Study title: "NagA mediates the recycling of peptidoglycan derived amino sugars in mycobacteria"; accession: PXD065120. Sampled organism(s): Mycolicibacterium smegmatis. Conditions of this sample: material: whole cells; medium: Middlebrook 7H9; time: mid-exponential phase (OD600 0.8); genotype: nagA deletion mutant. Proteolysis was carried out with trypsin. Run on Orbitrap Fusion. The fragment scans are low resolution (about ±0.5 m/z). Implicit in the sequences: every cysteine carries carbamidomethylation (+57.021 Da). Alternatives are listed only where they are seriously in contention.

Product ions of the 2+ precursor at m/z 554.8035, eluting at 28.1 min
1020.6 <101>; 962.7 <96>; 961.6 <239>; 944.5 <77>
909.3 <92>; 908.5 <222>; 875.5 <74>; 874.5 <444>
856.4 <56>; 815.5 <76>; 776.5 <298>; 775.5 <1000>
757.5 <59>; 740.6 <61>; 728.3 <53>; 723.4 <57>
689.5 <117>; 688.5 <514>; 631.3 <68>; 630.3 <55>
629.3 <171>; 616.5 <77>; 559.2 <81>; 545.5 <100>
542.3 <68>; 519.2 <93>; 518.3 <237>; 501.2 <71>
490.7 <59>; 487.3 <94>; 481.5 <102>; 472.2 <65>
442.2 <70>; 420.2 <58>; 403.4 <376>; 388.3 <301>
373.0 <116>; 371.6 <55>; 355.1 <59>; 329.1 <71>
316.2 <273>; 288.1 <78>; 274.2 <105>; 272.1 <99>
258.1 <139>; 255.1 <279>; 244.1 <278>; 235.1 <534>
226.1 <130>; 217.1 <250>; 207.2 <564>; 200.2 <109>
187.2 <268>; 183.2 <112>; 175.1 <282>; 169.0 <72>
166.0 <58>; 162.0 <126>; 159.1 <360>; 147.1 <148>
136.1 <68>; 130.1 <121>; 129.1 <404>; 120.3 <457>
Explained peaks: 775.5: y_7, 207.2: a_2, 235.1: b_2, 688.5: y_6, 874.5: y_8, 129.1: y_1-H2O, 403.4: y_3, 388.3: y_7²⁺, 776.5: y_7 isotope, 316.2: b_3-H2O, 217.1: b_2-H2O, 961.6: y_9, 518.3: y_4, 147.1: y_1, 258.1: y_2-NH3, 689.5: y_6 isotope, 481.5: y_9²⁺, 962.7: y_9 isotope, 519.2: y_4 isotope, 875.5: y_8 isotope, 501.2: y_4-NH3, 631.3: y_5, 757.5: y_7-H2O
Candidates, best first:
* FSVSGIDKQK - 99%
Chemical formula: C49H81N13O16; Error: +0.0 ppm; Intensity explained: 56%; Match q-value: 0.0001; Order not shown by the fragments: K8-Q9